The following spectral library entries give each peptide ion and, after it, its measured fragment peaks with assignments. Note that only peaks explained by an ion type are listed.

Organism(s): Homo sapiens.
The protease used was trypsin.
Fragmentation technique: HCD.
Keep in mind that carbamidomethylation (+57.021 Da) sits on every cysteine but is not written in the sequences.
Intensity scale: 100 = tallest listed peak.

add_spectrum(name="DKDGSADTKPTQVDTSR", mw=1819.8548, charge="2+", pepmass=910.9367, mass_to_charge=np.array([359.161, 363.200, 478.234, 574.240, 689.276, 731.859, 789.377, 789.880, 853.424, 900.406, 901.931, 902.425, 903.452, 918.414, 1031.557, 1132.603, 1247.633, 1318.658, 1458.684]), intensity=np.array([5, 33, 5, 6, 44, 30, 7, 8, 33, 7, 39, 47, 100, 33, 18, 43, 15, 15, 15]), ann=["b3", "y3", "y4", "b6", "b7", "y14++", "y15++", "y15++ isotope", "y16++", "b9-H2O", "precursor-H2O++", "precursor-NH3++", "y8", "b9", "y9", "y10", "y11", "y12", "b14"])
Assignment confidence: 99%